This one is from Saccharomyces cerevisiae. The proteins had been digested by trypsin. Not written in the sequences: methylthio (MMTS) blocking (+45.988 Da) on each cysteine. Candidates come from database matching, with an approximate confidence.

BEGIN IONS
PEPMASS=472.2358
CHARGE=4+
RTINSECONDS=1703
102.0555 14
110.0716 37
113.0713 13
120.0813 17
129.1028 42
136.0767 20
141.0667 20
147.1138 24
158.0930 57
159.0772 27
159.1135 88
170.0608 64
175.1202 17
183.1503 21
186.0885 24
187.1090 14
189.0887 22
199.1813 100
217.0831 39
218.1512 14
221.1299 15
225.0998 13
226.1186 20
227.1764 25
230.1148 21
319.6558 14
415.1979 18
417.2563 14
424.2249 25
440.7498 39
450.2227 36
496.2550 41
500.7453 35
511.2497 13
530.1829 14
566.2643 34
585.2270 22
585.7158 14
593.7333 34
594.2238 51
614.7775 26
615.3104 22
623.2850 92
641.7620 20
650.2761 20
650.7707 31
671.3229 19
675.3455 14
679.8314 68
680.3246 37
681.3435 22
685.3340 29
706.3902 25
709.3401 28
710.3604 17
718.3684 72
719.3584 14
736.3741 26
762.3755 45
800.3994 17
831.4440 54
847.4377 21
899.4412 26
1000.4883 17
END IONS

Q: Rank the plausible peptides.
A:
* NATGALLNMTHSEENRK | almost certain

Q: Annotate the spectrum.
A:
  147.1138 y1
  417.2563 y3
  675.3455 y5
  762.3755 y6
  899.4412 y7
  450.2227 y7^2
  1000.4883 y8
  500.7453 y8^2
  566.2643 y9^2
  623.2850 y10^2
  679.8314 y11^2
  736.3741 y12^2
  800.3994 y14^2
  186.0885 b2
  415.1979 b5
  129.1028 y1-H2O
  614.7775 y10-NH3^2
  671.3229 y11-NH3^2
  511.2497 b6-NH3
  158.0930 a2
  230.1148 int(ATG)
  102.0555 Imm-E
  110.0716 Imm-H

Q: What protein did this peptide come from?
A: Vacuolar protein 8 (VAC8, P39968), residues 186 to 202.

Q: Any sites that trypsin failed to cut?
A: The peptide has 1, after R16.

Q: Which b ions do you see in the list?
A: b2 and b5.